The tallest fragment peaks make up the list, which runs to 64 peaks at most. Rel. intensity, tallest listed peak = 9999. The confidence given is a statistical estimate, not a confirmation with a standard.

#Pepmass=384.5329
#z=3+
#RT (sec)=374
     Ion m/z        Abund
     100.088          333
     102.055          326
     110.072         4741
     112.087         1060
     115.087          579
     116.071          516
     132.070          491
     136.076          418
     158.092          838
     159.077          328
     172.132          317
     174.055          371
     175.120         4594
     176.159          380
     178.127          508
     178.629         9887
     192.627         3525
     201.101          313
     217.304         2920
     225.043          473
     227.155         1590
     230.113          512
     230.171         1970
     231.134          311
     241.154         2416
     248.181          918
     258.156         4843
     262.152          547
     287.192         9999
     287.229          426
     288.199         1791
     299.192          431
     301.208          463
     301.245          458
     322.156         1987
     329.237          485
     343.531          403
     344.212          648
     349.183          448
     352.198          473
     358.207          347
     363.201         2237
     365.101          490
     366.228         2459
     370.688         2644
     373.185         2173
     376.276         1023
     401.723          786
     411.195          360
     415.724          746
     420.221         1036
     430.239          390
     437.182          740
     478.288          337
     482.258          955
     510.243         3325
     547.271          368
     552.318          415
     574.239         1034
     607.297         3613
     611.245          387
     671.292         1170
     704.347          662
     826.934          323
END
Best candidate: [TMT6plex]-GPPPHDM[Oxidation]R, 0.99
Mods: a TMT 6/10/11-plex tag on the N-terminus and oxidation on M7
Elemental formula: C46[13C]4H79N14[15N]O14S
Calculated mass: 1150.5756 Da
Precursor error: +1.1 ppm
Organism: Rattus norvegicus
Measured neutral mass: 1150.577 Da
Order taken from the database: none
Fragment ions:
y1: 175.12
y2: 322.16
y3: 437.18
y4: 574.24
y5: 671.29
b1: 287.19
b5^2+: 358.21
b6^2+: 415.72
y1-NH3: 158.09
y2-CH4SO: 258.16
y3-CH4SO: 373.19
y4-CH4SO: 510.24
y5-CH4SO: 607.30
y6-CH4SO: 704.35
b2-H2O: 366.23
p-CH4SO^3+: 363.20
H immonium: 110.07
R-NH3 immonium: 112.09
intact tag: 230.17

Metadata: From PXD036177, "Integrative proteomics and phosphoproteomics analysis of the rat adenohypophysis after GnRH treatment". Origin (species): Rattus norvegicus. Sample details: material: adenohypophysis; multiplexed conditions: negative control and GnRH (gonadorelin) treated. The digesting enzyme was trypsin. Data were collected with HCD fragmentation on Q Exactive HF.